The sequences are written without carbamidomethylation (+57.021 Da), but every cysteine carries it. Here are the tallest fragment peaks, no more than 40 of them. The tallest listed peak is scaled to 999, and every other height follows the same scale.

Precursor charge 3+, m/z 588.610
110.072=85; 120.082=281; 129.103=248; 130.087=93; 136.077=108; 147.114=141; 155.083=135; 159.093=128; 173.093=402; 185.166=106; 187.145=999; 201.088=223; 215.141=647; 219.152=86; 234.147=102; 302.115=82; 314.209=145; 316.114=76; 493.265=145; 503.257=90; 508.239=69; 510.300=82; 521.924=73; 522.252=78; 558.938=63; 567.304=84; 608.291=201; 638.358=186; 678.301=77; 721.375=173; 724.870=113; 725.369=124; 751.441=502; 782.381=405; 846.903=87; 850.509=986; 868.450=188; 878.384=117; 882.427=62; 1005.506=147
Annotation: 147.114 = y1, 234.147 = y2, 493.265 = y5, 608.291 = y6, 721.375 = y7, 868.450 = y8, 1005.506 = y9, 503.257 = y9^2, 567.304 = y10^2, 724.870 = y12^2, 782.381 = y13^2, 521.924 = y13^3, 846.903 = y14^2, 201.088 = b2, 316.114 = b3, 129.103 = y1-H2O, 130.087 = y1-NH3, 159.093 = y3-H2O^2, 878.384 = b7-H2O, 173.093 = a2, 882.427 = precursor^2, 302.115 = int(DW), 110.072 = immonium H, 120.082 = immonium F, 725.369 = y12^2+i
Match: AQ(+0.98)DWEKHFLDASTSK
Estimated confidence: 0.90
Bonds covered: 11 of 14; Neutral mass: 1762.808 Da

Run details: Sample source (organism): Homo sapiens. The enzyme used for digestion was trypsin. Fragmented using HCD.